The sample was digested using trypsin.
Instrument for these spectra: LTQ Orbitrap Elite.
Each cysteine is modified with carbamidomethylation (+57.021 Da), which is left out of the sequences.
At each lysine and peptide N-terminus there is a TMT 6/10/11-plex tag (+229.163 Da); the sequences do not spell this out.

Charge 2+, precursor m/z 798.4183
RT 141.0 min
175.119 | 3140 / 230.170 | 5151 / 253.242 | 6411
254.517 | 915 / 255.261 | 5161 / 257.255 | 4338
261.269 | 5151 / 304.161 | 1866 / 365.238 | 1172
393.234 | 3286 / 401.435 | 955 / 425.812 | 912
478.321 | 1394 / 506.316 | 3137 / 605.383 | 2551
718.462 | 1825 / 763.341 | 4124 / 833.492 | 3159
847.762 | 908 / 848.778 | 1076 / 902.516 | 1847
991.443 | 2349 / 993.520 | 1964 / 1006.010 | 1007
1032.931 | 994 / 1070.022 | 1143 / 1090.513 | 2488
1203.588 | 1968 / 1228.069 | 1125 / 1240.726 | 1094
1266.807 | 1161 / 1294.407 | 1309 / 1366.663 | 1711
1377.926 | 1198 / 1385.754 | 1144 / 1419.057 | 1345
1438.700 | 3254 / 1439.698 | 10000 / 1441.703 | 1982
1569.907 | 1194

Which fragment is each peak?
| m/z | ion |
|---|---|
| 175.119 | y1 |
| 304.161 | y2 |
| 763.341 | y6 |
| 991.443 | y8 |
| 1090.513 | y9 |
| 1203.588 | y10 |
| 393.234 | b1 |
| 506.316 | b2 |
| 605.383 | b3 |
| 718.462 | b4 |
| 833.492 | b5 |
| 993.520 | b6 |
| 365.238 | a1 |
| 478.321 | a2 |
| 230.170 | whole tag |

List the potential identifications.
YLVLDCVAEER (0.99)